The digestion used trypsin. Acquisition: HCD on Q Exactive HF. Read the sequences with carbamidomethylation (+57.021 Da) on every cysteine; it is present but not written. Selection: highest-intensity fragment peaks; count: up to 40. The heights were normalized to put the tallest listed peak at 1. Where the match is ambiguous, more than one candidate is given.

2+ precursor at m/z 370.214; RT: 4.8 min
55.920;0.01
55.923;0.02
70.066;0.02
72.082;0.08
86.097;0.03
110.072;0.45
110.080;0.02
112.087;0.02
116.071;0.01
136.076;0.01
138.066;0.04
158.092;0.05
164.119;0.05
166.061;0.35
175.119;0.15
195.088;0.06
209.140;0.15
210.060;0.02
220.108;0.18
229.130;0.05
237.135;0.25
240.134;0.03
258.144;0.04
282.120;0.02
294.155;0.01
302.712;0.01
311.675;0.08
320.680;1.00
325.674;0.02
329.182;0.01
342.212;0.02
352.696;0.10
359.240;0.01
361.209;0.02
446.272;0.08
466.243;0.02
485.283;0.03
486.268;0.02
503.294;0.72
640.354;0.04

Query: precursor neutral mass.
Subtract 1.00728 from the m/z and multiply the result by 2: 738.413 Da.

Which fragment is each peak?
* 175.119 = y1
* 359.240 = y3
* 446.272 = y4
* 503.294 = y5
* 640.354 = y6
* 320.680 = y6^2
* 237.135 = b2
* 294.155 = b3
* 158.092 = y1-17
* 229.130 = y2-17
* 342.212 = y3-17
* 485.283 = y5-18
* 486.268 = y5-17
* 311.675 = y6-18^2
* 209.140 = a2
* 361.209 = prec-18^2
* 195.088 = int(HG)
* 240.134 = int(GSL-18)
* 258.144 = int(GSL)
* 282.120 = int(HGS)
* 329.182 = int(GSLA)
* 72.082 = imm V
* 86.097 = imm L/I
* 110.072 = imm H
* 112.087 = imm R-17

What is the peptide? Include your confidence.
VHGSLAR [0.99]

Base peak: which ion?
Assignment for m/z 320.680: y6^2, i.e. the last 6 residues (HGSLAR), charge 2+.